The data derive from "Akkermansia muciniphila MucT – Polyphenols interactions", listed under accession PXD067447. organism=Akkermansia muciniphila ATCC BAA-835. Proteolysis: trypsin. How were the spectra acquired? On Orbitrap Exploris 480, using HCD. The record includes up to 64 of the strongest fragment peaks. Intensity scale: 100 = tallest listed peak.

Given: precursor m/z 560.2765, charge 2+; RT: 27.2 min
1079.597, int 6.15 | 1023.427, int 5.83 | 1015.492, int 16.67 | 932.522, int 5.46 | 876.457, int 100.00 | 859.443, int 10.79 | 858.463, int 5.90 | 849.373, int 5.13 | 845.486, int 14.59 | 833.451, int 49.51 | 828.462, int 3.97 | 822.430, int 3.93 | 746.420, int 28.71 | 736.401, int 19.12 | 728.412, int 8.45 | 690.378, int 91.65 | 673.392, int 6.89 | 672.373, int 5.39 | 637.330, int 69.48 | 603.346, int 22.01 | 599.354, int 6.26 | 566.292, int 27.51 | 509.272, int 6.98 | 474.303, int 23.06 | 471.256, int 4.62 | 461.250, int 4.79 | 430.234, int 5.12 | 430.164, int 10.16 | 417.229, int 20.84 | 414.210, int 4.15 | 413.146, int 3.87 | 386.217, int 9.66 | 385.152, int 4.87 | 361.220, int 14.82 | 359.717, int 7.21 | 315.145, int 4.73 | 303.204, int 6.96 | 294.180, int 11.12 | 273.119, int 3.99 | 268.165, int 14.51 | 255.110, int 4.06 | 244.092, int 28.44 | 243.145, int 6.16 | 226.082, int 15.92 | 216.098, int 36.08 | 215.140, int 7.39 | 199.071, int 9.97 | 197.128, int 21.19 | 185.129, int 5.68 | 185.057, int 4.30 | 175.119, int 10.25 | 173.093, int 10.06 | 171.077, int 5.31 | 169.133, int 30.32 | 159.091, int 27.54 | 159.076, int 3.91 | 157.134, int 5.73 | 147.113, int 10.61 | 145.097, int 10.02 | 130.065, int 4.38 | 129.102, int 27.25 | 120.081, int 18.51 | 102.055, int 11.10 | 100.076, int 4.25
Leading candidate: NEWSELSVR
Estimated confidence: very strong
Next best: none
PTMs: none
Intensity explained: 39%
Bonds covered: 6 of 8
Protein: ADP-dependent (S)-NAD(P)H-hydrate dehydratase (nnrD, B2URH2)
Organism: Akkermansia muciniphila
Precursor neutral mass: 1118.538 Da
Fragment assignments:
876.457 y7
690.378 y6
216.098 a2
244.092 b2
159.091 W immonium
474.303 y4
603.346 y5
226.082 b2-H2O
361.220 y3
102.055 E immonium
175.119 y1
672.373 y6-H2O
413.146 b3-NH3
Likely co-fragmented peptide: ATIANKFVPVAGGSAFK/3 at m/z 559.98, with y1 147.113, b2 173.093, y2 294.180, b5 471.256, y5 509.272, y6 566.292, b6 599.354, y7 637.330, y8 736.401, b7 746.420, y9 833.451, b8 845.486, y10 932.522